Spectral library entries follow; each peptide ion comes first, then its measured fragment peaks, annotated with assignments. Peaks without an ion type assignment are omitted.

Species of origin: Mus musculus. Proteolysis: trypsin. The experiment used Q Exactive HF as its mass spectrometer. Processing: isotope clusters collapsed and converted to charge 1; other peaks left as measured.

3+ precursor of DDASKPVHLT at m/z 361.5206
[
(102.0556 103) <y1-H2O>
(110.0719 1000) <Imm-H>
(120.0660 339) <y1>
(203.0666 653) <a2>
(215.1395 116) <y2-H2O>
(231.0616 483) <b2>
(233.1501 207) <y2>
(235.1445 157) <y4 2+>
(334.1879 670) <int. PVH>
(350.2193 71) <int. VHL>
(370.2092 457) <y3>
(447.2723 364) <int. PVHL>
(462.2832 133) <int. KPVH>
(469.2779 100) <y4>
(548.3192 229) <y5-H2O>
(566.3308 896) <y5>
(694.4255 182) <y6>
(781.4578 147) <y7>
(852.4958 112) <y8>
]
Probability: 0.99

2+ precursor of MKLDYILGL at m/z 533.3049
[
(104.0534 55) <Imm-M>
(132.1022 809) <y1>
(136.0760 243) <Imm-Y>
(171.1131 226) <y2-H2O>
(189.1237 1000) <y2>
(199.1809 55) <int. IL-CO>
(227.1759 47) <int. IL>
(249.1602 73) <int. YI-CO>
(260.1429 103) <b2>
(277.1554 51) <int. YI>
(279.0979 64) <int. DY>
(302.2078 135) <y3>
(355.2165 48) <b3-H2O>
(357.2135 18) <int. KLD>
(373.2270 62) <b3>
(392.1821 288) <int. LDY>
(470.2437 13) <b4-H2O>
(488.2546 97) <b4>
(505.2664 125) <int. LDYI>
(520.2776 40) <int. KLDY>
(651.3181 97) <b5>
(736.4073 45) <a6>
(764.4019 232) <b6>
(877.4860 54) <b7>
(934.5099 12) <b8>
]
Probability: 0.99